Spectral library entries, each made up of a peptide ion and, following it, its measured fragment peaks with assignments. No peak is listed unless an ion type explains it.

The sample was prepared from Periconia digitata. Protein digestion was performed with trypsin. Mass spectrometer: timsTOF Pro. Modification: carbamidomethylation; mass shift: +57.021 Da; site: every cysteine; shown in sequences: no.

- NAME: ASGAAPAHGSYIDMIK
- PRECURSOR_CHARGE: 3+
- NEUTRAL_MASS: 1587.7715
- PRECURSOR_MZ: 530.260
287.1290 : 3 "b4" | 391.2300 : 2 "y3" |
567.7790 : 3 "y10 2+" | 869.4360 : 5 "y7" |
926.4590 : 23 "y8" | 1063.5170 : 22 "y9" |
1117.5360 : 3 "y10-NH3" | 1213.5811 : 4 "y11-H2O" |
1231.6000 : 88 "y11" | 1302.6400 : 51 "y12" |
1430.6980 : 100 "y14" | 1499.7260 : 8 "y15-H2O" |
1517.7271 : 26 "y15"
Reliability: 99%

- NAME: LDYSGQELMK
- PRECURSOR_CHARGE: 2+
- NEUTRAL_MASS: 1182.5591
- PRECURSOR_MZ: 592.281
229.1150 : 2 "b2" | 391.2290 : 3 "y3" |
469.2240 : 3 "y8-H2O 2+" | 520.2880 : 3 "y4" |
646.2870 : 3 "b6-H2O" | 648.3390 : 3 "y5" |
688.3400 : 8 "y6-NH3" | 705.3530 : 64 "y6" |
775.3600 : 8 "y7-NH3" | 792.3860 : 100 "y7" |
906.4120 : 2 "b8" | 955.4490 : 91 "y8" |
1070.4790 : 55 "y9"
Reliability: 99%

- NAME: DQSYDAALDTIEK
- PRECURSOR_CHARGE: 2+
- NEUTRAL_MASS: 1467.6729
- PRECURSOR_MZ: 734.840
244.0950 : 22 "b2" | 313.1120 : 8 "b3-H2O" |
331.1200 : 16 "b3" | 476.1710 : 15 "b4-H2O" |
477.1580 : 5 "b4-NH3" | 490.2770 : 9 "y4" |
591.2040 : 5 "b5-H2O" | 592.1840 : 5 "b5-NH3" |
605.3060 : 23 "y5" | 609.2140 : 7 "b5" |
613.3040 : 5 "y11 2+" | 662.2430 : 5 "b6-H2O" |
680.2460 : 16 "b6" | 718.3910 : 55 "y6" |
726.3270 : 22 "precursor-NH3 2+" | 751.2910 : 15 "b7" |
789.4290 : 83 "y7" | 860.4670 : 52 "y8" |
864.3680 : 8 "b8" | 957.4900 : 4 "y9-H2O" |
975.4940 : 100 "y9" | 1062.4310 : 8 "b10-H2O" |
1138.5560 : 57 "y10" | 1207.5840 : 3 "y11-H2O" |
1225.5909 : 93 "y11" | 1353.6720 : 6 "y12"
Reliability: 99%

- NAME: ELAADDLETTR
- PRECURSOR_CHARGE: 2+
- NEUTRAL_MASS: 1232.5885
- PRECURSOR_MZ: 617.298
296.1560 : 15 "b3-H2O" | 377.2100 : 10 "y3" |
487.2320 : 10 "y9-H2O 2+" | 496.2300 : 3 "y9 2+" |
506.2490 : 11 "y4" | 597.2550 : 4 "b6-H2O" |
619.3360 : 16 "y5" | 734.3660 : 48 "y6" |
849.3870 : 94 "y7" | 920.4310 : 66 "y8" |
974.4510 : 2 "y9-NH3" | 991.4650 : 100 "y9"
Reliability: 99%